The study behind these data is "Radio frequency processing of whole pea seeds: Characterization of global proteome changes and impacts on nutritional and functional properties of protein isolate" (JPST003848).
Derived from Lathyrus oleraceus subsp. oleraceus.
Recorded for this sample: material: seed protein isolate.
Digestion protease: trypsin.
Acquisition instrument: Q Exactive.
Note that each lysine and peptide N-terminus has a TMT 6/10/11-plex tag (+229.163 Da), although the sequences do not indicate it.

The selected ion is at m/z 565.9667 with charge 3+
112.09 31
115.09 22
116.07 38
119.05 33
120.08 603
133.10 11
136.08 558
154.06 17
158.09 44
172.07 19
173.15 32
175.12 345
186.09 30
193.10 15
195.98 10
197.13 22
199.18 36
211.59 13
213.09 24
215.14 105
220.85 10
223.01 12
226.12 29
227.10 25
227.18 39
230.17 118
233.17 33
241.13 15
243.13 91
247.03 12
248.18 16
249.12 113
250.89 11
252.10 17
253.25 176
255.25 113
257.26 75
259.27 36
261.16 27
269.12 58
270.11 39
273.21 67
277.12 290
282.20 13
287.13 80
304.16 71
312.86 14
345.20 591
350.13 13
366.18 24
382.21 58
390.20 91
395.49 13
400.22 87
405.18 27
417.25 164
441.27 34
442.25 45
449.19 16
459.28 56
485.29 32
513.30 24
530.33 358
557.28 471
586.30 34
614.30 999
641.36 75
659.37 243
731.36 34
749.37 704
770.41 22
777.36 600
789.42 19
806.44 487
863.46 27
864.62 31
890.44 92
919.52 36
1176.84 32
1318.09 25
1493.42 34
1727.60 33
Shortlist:
1) DPDGYIFEILER (confidence 0.99)
Formula: C75[13C]4H119N16[15N]O24
Precursor mass error: +3.8 ppm
Share of listed intensity explained: 84%
Bond coverage: 11 of 11
Protein's organism: Pisum sativum
Residues the ladder does not order: none
Peaks accounted for: y1+ = 175.12 | y2+ = 304.16 | y3+ = 417.25 | y4+ = 530.33 | y5+ = 659.37 | y6+ = 806.44 | y7+ = 919.52 | b1+ = 345.20 | b2+ = 442.25 | b3+ = 557.28 | b4+ = 614.30 | b5+ = 777.36 | b6+ = 890.44 | y1-NH3+ = 158.09 | y2-NH3+ = 287.13 | y3-NH3+ = 400.22 | y4-NH3+ = 513.30 | y5-H2O+ = 641.36 | a4+ = 586.30 | a5+ = 749.37 | internal-IL-CO = 199.18 | internal-PD = 213.09 | internal-EI-CO = 215.14 | internal-IL = 227.18 | internal-IF-CO = 233.17 | internal-EI = 243.13 | internal-FE-CO = 249.12 | internal-IF = 261.16 | internal-PDG = 270.11 | internal-FE = 277.12 | internal-IFE = 390.20 | imm(R-NH3) = 112.09 | imm(F) = 120.08 | imm(Y) = 136.08 | cleaved tag = 230.17